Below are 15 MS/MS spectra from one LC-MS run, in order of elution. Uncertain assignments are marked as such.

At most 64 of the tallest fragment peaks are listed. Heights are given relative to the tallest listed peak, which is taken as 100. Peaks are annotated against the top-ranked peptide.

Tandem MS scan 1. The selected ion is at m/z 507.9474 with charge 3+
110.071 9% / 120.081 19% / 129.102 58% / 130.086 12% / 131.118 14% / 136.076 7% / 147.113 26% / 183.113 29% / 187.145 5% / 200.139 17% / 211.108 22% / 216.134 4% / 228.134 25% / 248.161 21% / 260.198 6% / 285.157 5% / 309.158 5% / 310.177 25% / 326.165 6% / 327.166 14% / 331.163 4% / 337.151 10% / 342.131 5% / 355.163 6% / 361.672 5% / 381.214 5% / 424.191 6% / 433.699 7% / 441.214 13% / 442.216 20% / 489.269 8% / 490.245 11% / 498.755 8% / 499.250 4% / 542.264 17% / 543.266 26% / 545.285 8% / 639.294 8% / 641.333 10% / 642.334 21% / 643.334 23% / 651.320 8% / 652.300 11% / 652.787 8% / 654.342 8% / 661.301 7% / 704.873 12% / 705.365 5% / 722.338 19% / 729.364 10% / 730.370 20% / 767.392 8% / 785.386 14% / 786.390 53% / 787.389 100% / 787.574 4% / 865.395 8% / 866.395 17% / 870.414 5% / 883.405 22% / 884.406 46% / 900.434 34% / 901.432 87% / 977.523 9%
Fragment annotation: 147.113 -> y1 +K, 248.161 -> y2 +T, 639.294 -> y5 +FED, 767.392 -> y6 +K, 977.523 -> y8 +PL, 489.269 -> y8^2, 654.342 -> y11^2 +SKD, 704.873 -> y12^2 +T, 545.285 -> b5, 642.334 -> b6 +P, 129.102 -> y1-H2O, 130.086 -> y1-NH3, 187.145 -> a2, 120.081 -> imm F
Sequence: LTSKDPLKFEDTK
Certainty: 99%

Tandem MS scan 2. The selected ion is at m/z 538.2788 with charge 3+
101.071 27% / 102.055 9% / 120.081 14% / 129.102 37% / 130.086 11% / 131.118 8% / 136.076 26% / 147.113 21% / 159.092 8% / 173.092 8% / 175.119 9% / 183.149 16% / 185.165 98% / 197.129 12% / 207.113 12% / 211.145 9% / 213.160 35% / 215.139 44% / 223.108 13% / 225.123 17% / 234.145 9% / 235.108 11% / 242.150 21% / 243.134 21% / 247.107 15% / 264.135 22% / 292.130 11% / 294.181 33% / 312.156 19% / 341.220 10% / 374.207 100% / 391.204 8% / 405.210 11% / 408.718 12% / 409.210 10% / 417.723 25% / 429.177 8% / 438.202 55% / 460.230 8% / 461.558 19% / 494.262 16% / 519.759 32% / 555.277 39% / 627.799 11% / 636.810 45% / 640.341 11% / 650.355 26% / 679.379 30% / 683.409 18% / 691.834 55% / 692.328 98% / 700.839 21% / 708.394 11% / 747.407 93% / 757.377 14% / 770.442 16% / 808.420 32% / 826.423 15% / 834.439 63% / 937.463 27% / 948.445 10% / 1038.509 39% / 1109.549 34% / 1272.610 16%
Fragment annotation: 147.113 -> y1 +K, 294.181 -> y2 +F, 494.262 -> y4 +AE, 679.379 -> y6 +GK, 808.420 -> y7 +E, 937.463 -> y8 +E, 1038.509 -> y9 +T, 519.759 -> y9^2, 1109.549 -> y10 +A, 555.277 -> y10^2, 1272.610 -> y11 +Y, 636.810 -> y11^2, 700.839 -> y12^2 +Q, 757.377 -> y13^2 +L, 213.160 -> b2 +VL, 341.220 -> b3 +Q, 129.102 -> y1-H2O, 130.086 -> y1-NH3, 405.210 -> y3-H2O, 460.230 -> y8-H2O^2, 627.799 -> y11-H2O^2, 691.834 -> y12-H2O^2, 692.328 -> y12-NH3^2, 185.165 -> a2, 173.092 -> int(AT), 207.113 -> int(YA-CO), 235.108 -> int(YA), 242.150 -> int(LQ), 264.135 -> int(QY-CO), 292.130 -> int(QY), 101.071 -> imm Q, 102.055 -> imm E, 120.081 -> imm F, 136.076 -> imm Y
Sequence: VLQYATEEGKAEFK
Certainty: 99%

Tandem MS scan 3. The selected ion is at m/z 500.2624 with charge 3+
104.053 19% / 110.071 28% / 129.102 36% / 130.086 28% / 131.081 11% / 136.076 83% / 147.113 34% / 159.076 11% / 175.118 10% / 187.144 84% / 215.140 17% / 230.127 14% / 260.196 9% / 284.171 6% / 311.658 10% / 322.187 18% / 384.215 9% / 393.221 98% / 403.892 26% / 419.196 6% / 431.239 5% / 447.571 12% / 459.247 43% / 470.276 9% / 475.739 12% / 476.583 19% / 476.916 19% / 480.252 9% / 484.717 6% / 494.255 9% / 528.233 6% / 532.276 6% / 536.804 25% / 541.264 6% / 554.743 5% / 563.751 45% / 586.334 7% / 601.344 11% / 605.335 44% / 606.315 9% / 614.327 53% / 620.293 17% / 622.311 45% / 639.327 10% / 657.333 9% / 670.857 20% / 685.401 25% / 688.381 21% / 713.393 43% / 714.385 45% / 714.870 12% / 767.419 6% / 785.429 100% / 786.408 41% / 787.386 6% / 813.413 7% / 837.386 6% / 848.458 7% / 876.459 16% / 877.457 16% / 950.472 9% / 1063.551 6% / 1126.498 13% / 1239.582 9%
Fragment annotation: 147.113 -> y1 +K, 260.196 -> y2 +L, 187.144 -> y3^2 +L, 688.381 -> y6 +ADE, 536.804 -> y9^2 +IDR, 605.335 -> y10^2 +H, 403.892 -> y10^3, 670.857 -> y11^2 +M, 447.571 -> y11^3, 476.583 -> y12^3 +S, 159.076 -> b2 +AS, 1126.498 -> b10, 563.751 -> b10^2, 1239.582 -> b11 +L, 620.293 -> b11^2, 129.102 -> y1-H2O, 130.086 -> y1-NH3, 554.743 -> b10-H2O^2, 131.081 -> a2, 494.255 -> parent-H2O^3, 104.053 -> imm M, 110.071 -> imm H, 476.916 -> y12^3 iso1
Sequence: ASMHIDRADELLK
Certainty: 99%

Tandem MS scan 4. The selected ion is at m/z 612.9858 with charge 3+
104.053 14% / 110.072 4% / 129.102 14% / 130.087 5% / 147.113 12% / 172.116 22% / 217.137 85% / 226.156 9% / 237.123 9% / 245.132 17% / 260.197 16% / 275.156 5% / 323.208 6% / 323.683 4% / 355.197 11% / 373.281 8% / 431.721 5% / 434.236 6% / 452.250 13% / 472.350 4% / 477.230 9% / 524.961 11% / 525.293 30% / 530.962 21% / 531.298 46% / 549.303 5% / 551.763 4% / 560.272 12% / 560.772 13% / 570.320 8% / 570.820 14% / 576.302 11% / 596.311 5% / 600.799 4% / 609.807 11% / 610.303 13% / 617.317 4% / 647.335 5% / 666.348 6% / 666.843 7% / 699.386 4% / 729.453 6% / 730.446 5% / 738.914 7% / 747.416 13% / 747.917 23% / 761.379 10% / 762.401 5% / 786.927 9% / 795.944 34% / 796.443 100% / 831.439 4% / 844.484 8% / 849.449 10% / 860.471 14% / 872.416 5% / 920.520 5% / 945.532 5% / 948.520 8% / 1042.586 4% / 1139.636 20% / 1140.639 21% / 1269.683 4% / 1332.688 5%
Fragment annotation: 147.113 -> y1 +K, 477.230 -> y4 +DQS, 576.302 -> y5 +V, 647.335 -> y6 +A, 761.379 -> y7 +N, 786.927 -> y14^2, 849.449 -> b7, 948.520 -> b8 +V, 129.102 -> y1-H2O, 130.087 -> y1-NH3, 872.416 -> y8-NH3, 831.439 -> b7-H2O, 237.123 -> a2, 920.520 -> a8
Sequence: TYVRLESVQNAVDQSK
Certainty: 90%
Probably mixed in: MLPPKEPPTDEQVILK (3+, m/z 612.34): 245.132 -> b2, 260.197 -> y2, 373.281 -> y3, 472.350 -> y4, 729.453 -> y6, 844.484 -> y7, 945.532 -> y8, 1042.586 -> y9, 1139.636 -> y10

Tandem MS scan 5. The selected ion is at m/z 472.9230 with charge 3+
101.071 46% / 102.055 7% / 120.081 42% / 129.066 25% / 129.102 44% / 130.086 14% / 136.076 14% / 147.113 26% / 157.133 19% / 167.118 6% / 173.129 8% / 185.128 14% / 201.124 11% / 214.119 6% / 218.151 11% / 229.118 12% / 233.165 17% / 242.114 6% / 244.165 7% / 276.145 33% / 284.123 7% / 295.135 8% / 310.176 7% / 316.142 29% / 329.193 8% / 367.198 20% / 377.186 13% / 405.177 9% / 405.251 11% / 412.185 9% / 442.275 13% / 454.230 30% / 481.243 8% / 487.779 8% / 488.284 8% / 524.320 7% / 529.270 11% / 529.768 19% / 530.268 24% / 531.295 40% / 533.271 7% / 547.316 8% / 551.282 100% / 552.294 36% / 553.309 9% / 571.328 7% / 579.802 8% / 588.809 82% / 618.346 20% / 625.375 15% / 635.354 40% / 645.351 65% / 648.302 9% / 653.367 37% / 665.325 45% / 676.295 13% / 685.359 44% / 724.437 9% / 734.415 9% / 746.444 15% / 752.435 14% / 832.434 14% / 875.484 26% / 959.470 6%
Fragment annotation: 147.113 -> y1 +K, 310.176 -> y2 +Y, 367.198 -> y3 +G, 454.230 -> y4 +S, 551.282 -> y5 +P, 276.145 -> y5^2, 665.325 -> y6 +N, 405.251 -> b3 +KIY, 653.367 -> b5 +FT, 752.435 -> b6 +V, 129.102 -> y1-H2O, 130.086 -> y1-NH3, 533.271 -> y5-H2O, 648.302 -> y6-NH3, 635.354 -> b5-H2O, 625.375 -> a5, 724.437 -> a6, 242.114 -> int(PSG), 405.177 -> int(PSGY), 412.185 -> int(YFT), 120.081 -> imm F, 136.076 -> imm Y
Sequence: KIYFTVNPSGYK
Certainty: 99%

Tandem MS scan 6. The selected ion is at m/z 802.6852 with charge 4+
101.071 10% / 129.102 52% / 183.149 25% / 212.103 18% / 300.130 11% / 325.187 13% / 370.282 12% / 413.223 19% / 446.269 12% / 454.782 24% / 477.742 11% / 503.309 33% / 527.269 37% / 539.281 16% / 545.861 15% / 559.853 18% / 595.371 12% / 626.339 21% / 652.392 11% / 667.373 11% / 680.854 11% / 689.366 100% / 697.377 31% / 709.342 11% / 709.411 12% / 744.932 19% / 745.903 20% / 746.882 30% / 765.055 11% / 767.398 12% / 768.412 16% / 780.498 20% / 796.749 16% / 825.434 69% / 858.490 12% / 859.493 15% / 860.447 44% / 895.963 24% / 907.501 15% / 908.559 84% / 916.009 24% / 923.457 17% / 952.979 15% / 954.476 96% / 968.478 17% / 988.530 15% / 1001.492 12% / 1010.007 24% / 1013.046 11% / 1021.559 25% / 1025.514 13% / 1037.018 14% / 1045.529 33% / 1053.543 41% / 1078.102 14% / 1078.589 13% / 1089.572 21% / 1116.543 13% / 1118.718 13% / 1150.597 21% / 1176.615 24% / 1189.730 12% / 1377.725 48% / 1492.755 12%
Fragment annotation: 413.223 -> y3 +HTR, 527.269 -> y4 +N, 626.339 -> y5 +V, 697.377 -> y6 +A, 768.412 -> y7 +A, 825.434 -> y8 +G, 954.476 -> y9 +E, 477.742 -> y9^2, 1053.543 -> y10 +V, 1377.725 -> y13 +PNL, 689.366 -> y13^2, 1492.755 -> y14 +D, 746.882 -> y14^2, 860.447 -> y16^2 +NL, 895.963 -> y17^2 +A, 952.979 -> y18^2 +N, 1010.007 -> y19^2 +N, 1045.529 -> y20^2 +A, 1150.597 -> y22^2 +PI, 767.398 -> y22^3, 370.282 -> b3 +KLK, 780.498 -> b7, 908.559 -> b8 +Q, 454.782 -> b8^2, 503.309 -> b9^2 +P, 559.853 -> b10^2 +I, 1189.730 -> b11 +A, 595.371 -> b11^2, 652.392 -> b12^2 +N, 709.411 -> b13^2 +N, 744.932 -> b14^2 +A, 858.490 -> b16^2 +NL, 916.009 -> b17^2 +D, 1021.559 -> b19^2 +PN, 1078.102 -> b20^2 +L, 680.854 -> y13-NH3^2, 1001.492 -> y19-NH3^2, 1037.018 -> y20-NH3^2, 446.269 -> b8-NH3^2, 907.501 -> b17-NH3^2, 1013.046 -> b19-NH3^2, 212.103 -> int(PN), 300.130 -> int(ANN), 325.187 -> int(PNL), 539.281 -> int(PELAQ), 101.071 -> imm Q
Sequence: KLKPELAQPIANNANLDPNLVEGAAVNHTR
Certainty: 99%

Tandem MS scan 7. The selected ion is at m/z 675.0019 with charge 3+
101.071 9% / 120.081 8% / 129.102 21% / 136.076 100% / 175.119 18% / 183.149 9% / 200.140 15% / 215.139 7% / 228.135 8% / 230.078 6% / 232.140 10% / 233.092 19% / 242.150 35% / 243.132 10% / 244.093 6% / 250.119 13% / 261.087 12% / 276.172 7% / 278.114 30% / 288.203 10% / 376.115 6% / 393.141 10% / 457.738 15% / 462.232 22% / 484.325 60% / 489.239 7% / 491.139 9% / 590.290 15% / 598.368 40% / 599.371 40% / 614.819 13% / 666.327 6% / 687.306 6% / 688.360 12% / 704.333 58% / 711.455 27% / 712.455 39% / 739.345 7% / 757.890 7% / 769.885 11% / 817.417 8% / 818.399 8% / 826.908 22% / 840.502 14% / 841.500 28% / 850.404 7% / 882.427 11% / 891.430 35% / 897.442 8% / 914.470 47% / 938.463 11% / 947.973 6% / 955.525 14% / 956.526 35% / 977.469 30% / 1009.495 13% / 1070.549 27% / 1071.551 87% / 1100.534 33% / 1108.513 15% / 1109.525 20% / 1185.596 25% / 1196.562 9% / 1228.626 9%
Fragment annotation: 175.119 -> y1 +R, 232.140 -> y2 +G, 462.232 -> y4 +TE, 590.290 -> y5 +Q, 704.333 -> y6 +N, 817.417 -> y7 +I, 914.470 -> y8 +P, 457.738 -> y8^2, 1100.534 -> y10 +GE, 1228.626 -> y11 +K, 614.819 -> y11^2, 769.885 -> y13^2 +YF, 826.908 -> y14^2 +N, 891.430 -> y15^2 +E, 947.973 -> y16^2 +I, 242.150 -> b3 +GAI, 1109.525 -> b10, 687.306 -> y6-NH3, 897.442 -> y8-NH3, 818.399 -> y14-NH3^2, 882.427 -> y15-H2O^2, 101.071 -> a2, 200.140 -> int(IN-CO), 215.139 -> int(IE-CO), 228.135 -> int(IN), 243.132 -> int(IE), 244.093 -> int(EN), 250.119 -> int(NY-CO), 276.172 -> int(FK), 278.114 -> int(NY), 120.081 -> imm F, 136.076 -> imm Y
Sequence: GAIENYFKGEPINQTEGR
Certainty: 99%

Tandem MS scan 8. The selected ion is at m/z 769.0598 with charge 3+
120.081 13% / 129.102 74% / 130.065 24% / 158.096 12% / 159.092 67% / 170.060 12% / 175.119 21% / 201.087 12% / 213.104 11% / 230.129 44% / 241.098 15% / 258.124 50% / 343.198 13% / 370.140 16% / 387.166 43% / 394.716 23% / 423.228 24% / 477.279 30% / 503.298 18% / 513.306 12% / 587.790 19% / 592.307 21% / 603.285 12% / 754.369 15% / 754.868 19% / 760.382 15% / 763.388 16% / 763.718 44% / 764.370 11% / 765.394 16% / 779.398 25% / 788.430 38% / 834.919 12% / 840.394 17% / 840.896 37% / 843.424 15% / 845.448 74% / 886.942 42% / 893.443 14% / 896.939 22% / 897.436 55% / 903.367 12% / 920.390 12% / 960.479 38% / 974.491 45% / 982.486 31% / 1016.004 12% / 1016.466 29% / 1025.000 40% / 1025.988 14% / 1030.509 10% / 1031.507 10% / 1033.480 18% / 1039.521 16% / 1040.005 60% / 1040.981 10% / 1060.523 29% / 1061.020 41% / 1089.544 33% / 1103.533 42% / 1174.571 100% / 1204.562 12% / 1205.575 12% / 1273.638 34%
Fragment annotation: 175.119 -> y1 +R, 503.298 -> y4 +KAE, 765.394 -> y6 +FD, 893.443 -> y7 +Q, 1030.509 -> y8 +H, 1204.562 -> y10 +SS, 754.369 -> y13^2 +FGV, 840.394 -> y15^2 +GD, 896.939 -> y16^2 +L, 1039.521 -> y19^2 +DGI, 343.198 -> b3 +KVD, 513.306 -> b5 +GI, 763.388 -> parent-NH3^3, 120.081 -> imm F, 754.868 -> y13^2 iso1, 1031.507 -> y8 iso1, 1205.575 -> y10 iso1
Sequence: KVDGILGDFGVSSHQFDKAER
Certainty: 90%

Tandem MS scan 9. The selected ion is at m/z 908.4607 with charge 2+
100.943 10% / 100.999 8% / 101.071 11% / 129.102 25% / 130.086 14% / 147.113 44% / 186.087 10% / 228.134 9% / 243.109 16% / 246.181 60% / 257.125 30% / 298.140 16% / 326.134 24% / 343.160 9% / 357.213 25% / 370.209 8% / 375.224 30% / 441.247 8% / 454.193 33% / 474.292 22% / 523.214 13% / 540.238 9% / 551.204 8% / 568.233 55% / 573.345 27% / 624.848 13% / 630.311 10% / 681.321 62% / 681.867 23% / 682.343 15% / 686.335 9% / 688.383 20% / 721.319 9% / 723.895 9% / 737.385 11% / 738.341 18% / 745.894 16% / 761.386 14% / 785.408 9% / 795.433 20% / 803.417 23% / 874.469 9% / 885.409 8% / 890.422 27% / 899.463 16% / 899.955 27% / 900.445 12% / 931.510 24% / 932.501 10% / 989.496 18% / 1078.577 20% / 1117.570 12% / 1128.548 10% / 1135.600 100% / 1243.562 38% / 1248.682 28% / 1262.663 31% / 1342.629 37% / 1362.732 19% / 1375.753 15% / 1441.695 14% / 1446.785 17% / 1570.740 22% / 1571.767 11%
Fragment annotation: 147.113 -> y1 +K, 246.181 -> y2 +V, 375.224 -> y3 +E, 474.292 -> y4 +V, 688.383 -> y6 +DV, 803.417 -> y7 +D, 931.510 -> y8 +K, 1078.577 -> y9 +F, 1135.600 -> y10 +G, 1248.682 -> y11 +L, 624.848 -> y11^2, 1362.732 -> y12 +N, 681.867 -> y12^2, 745.894 -> y13^2 +Q, 795.433 -> y14^2 +V, 326.134 -> b3 +(pyro)-QDV, 454.193 -> b4 +Q, 568.233 -> b5 +N, 681.321 -> b6 +L, 738.341 -> b7 +G, 885.409 -> b8 +F, 1243.562 -> b11 +KDD, 1342.629 -> b12 +V, 1441.695 -> b13 +V, 1570.740 -> b14 +E, 129.102 -> y1-H2O, 130.086 -> y1-NH3, 357.213 -> y3-H2O, 785.408 -> y7-H2O, 737.385 -> y13-NH3^2, 551.204 -> b5-NH3, 721.319 -> b7-NH3, 298.140 -> a3, 540.238 -> a5, 899.463 -> parent-H2O^2, 899.955 -> parent-NH3^2, 228.134 -> int(VQ), 243.109 -> int(QN), 343.160 -> int(DVQ), 101.071 -> imm Q
Sequence: (pyro)-QDVQNLGFKDDVVEVK
Certainty: 99%
Probably mixed in: GQAIALGLEDKFPEVTK (2+, m/z 908.50): 186.087 -> b2, 257.125 -> b3, 370.209 -> b4, 441.247 -> b5, 1262.663 -> y11, 1375.753 -> y12, 1446.785 -> y13

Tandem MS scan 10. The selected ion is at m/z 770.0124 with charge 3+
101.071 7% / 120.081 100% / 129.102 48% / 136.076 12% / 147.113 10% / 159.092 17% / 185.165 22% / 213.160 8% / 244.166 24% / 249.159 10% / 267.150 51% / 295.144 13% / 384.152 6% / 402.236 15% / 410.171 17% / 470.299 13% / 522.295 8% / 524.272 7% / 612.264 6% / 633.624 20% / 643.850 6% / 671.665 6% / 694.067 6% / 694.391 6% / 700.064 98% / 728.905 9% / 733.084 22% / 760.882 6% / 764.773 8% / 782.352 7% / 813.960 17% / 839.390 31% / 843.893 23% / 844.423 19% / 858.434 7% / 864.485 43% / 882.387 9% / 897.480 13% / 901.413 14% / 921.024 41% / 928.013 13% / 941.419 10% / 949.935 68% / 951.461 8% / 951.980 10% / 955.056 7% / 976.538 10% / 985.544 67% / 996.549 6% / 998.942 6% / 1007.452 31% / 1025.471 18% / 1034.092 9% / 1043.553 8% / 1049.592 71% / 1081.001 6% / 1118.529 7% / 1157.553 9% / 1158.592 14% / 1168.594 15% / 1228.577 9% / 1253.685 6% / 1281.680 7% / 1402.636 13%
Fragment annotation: 147.113 -> y1 +K, 524.272 -> y4 +TFE, 882.387 -> y7 +DNE, 1157.553 -> y9 +FK, 1228.577 -> y10 +A, 1402.636 -> y11 +C[+71.0371], 843.893 -> y14^2 +GNL, 901.413 -> y15^2 +D, 949.935 -> y16^2 +P, 633.624 -> y16^3, 1007.452 -> y17^2 +D, 295.144 -> b2 +FF, 410.171 -> b3 +D, 129.102 -> y1-H2O, 941.419 -> y16-NH3^2, 998.942 -> y17-NH3^2, 267.150 -> a2, 384.152 -> int(PDGN), 120.081 -> imm F
Sequence: FFDPDGNLC[+71.0371]AFKDNETFEK
Certainty: 90%

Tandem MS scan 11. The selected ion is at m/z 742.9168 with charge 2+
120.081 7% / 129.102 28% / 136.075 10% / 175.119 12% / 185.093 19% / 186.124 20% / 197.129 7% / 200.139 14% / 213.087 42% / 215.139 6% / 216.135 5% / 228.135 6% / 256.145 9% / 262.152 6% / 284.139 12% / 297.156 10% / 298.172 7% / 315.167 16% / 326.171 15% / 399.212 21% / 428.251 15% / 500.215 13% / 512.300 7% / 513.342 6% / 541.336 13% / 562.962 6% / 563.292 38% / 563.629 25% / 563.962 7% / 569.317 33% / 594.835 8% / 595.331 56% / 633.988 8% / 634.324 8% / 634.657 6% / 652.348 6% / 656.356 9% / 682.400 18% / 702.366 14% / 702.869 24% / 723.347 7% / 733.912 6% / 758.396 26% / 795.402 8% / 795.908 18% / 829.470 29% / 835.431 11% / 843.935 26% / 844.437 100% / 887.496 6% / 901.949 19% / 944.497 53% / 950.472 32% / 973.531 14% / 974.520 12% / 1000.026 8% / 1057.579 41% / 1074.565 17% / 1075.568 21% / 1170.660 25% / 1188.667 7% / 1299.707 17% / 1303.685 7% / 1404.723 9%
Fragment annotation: 175.119 -> y1 +R, 399.212 -> y3 +SH, 512.300 -> y4 +L, 569.317 -> y5 +G, 682.400 -> y6 +L, 829.470 -> y7 +F, 944.497 -> y8 +D, 1057.579 -> y9 +L, 1170.660 -> y10 +L, 1299.707 -> y11 +E, 186.124 -> b2 +GK, 315.167 -> b3 +E, 428.251 -> b4 +L, 541.336 -> b5 +L, 656.356 -> b6 +D, 973.531 -> b9 +FLG, 297.156 -> b3-H2O, 513.342 -> a5, 733.912 -> parent-H2O^2, 120.081 -> imm F
Sequence: GKELLDFLGLSHR
Certainty: 99%

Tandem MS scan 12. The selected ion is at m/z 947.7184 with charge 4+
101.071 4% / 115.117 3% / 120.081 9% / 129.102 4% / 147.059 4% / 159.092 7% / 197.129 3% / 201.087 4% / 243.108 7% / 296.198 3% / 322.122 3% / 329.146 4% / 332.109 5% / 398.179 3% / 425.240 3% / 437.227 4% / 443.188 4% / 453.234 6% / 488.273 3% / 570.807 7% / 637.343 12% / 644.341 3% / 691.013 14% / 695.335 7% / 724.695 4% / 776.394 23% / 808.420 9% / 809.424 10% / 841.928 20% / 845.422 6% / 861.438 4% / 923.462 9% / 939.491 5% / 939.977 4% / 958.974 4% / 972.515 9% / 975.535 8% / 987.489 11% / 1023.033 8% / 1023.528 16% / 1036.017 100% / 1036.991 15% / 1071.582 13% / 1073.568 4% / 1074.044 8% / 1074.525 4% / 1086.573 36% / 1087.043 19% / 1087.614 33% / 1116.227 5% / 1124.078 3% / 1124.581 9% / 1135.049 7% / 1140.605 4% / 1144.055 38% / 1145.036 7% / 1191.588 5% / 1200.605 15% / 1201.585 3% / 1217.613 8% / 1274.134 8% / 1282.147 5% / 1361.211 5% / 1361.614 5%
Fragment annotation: 637.343 -> y5, 975.535 -> y9, 488.273 -> y9^2, 1023.033 -> y18^2, 1124.078 -> y20^2 +TT, 201.087 -> b2 +AE, 329.146 -> b3 +Q, 443.188 -> b4 +N, 101.071 -> imm Q, 159.092 -> imm W, 1023.528 -> y18^2 iso1, 1124.581 -> y20^2 iso1
Sequence: AEQNPWNATTLEWTTPVEHIHGNWPGAIPEVHR
Certainty: 90%

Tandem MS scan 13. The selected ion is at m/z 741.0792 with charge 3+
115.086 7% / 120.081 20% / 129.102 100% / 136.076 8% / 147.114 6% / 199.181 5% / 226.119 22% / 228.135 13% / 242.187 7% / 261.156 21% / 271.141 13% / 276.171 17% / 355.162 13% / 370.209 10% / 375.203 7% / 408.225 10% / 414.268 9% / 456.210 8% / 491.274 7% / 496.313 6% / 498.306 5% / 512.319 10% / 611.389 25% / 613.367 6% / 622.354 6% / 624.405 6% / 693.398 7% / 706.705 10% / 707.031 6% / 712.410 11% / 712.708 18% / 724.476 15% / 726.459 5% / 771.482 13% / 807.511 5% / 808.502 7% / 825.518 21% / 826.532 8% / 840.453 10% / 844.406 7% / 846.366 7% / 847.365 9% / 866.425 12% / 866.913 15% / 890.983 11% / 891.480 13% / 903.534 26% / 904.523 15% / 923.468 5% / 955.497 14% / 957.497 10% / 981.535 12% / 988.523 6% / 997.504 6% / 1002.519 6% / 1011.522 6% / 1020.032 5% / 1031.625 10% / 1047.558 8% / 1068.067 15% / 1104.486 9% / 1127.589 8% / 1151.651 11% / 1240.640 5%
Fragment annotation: 147.114 -> y1 +K, 414.268 -> y4 +PAV, 981.535 -> y8, 491.274 -> y8^2, 1151.651 -> y10 +GL, 844.406 -> b7, 957.497 -> b8 +L, 1127.589 -> b10 +LG, 988.523 -> b17^2, 129.102 -> y1-H2O, 120.081 -> imm F, 136.076 -> imm Y
Sequence: KSELEEQLLGLYEKFPAVK
Certainty: 90%
Probably mixed in: LKNGVVITPQETSFDDAIKPIATLFKN (4+, m/z 740.66): 242.187 -> b2, 261.156 -> y2, 408.225 -> y3, 512.319 -> b5, 611.389 -> b6, 622.354 -> y5, 693.398 -> y6, 724.476 -> b7, 825.518 -> b8, 903.534 -> y8, 1031.625 -> y9

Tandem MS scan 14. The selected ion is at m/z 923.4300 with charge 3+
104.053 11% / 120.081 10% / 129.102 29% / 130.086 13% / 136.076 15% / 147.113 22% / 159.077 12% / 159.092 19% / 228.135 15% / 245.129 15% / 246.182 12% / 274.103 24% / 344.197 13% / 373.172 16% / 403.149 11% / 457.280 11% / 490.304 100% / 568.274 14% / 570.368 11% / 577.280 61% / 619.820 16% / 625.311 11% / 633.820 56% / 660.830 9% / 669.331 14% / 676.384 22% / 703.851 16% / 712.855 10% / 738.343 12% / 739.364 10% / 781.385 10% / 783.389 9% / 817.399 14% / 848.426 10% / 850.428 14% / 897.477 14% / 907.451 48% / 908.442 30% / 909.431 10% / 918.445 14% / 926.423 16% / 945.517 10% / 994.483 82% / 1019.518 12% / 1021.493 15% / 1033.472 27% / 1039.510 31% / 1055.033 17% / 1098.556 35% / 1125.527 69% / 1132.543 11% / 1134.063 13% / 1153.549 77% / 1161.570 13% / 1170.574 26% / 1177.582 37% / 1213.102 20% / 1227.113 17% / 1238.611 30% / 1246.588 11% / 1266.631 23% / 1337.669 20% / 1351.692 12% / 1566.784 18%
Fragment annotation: 817.399 -> y7, 918.445 -> y8 +T, 1033.472 -> y9 +D, 1132.543 -> y10 +V, 1246.588 -> y11 +N, 908.442 -> y17-NH3^2, 104.053 -> imm M, 136.076 -> imm Y, 159.092 -> imm W
Sequence: SLYDYYMPVYAGVNVDTGAAQWER
Certainty: 60%

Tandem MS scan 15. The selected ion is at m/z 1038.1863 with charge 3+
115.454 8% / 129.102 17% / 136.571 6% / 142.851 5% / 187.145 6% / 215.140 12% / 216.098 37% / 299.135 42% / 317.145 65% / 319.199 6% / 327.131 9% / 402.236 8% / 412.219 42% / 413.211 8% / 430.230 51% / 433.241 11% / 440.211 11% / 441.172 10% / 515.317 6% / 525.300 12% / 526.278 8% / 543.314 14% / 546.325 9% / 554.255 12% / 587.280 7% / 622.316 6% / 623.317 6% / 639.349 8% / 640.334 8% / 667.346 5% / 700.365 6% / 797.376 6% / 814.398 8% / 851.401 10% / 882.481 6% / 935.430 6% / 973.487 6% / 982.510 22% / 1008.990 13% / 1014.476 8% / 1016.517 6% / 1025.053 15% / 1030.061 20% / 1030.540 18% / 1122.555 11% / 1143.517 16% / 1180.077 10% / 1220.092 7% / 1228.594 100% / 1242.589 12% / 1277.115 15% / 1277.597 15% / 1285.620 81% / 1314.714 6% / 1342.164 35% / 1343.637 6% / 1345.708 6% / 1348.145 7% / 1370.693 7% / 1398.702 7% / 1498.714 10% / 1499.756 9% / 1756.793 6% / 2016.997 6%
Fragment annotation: 319.199 -> y3 +ATK, 433.241 -> y4 +N, 546.325 -> y5 +L, 851.401 -> y7 +C[+71.0371]M, 1014.476 -> y8 +Y, 1143.517 -> y9 +E, 1242.589 -> y10 +V, 1370.693 -> y11 +K, 814.398 -> y14^2 +EGA, 2016.997 -> y17 +FIE, 1008.990 -> y17^2, 1122.555 -> y19^2 +NI, 1180.077 -> y20^2 +D, 1228.594 -> y21^2 +P, 1285.620 -> y22^2 +N, 1342.164 -> y23^2 +I, 1398.702 -> y24^2 +L, 216.098 -> b2 +TN, 317.145 -> b3 +T, 430.230 -> b4 +L, 543.314 -> b5 +I, 129.102 -> y1-H2O, 1220.092 -> y21-NH3^2, 1277.115 -> y22-NH3^2, 299.135 -> b3-H2O, 412.219 -> b4-H2O, 525.300 -> b5-H2O, 639.349 -> b6-H2O, 640.334 -> b6-NH3, 402.236 -> a4, 515.317 -> a5, 187.145 -> int(TL-CO), 215.140 -> int(TL), 327.131 -> int(NPD), 440.211 -> int(INPD), 441.172 -> int(NPDN), 587.280 -> int(PDNIF), 700.365 -> int(PDNIFI)
Sequence: TNTLINPDNIFIEEGAKVEYC[+71.0371]MLNATK
Certainty: 90%

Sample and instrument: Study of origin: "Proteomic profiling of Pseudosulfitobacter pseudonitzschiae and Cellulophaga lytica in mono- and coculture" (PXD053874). Species in the dataset: Cellulophaga lytica and Pseudosulfitobacter pseudonitzschiae. The peptides result from digestion with trypsin. Recorded with HCD fragmentation (instrument: Orbitrap Exploris 480).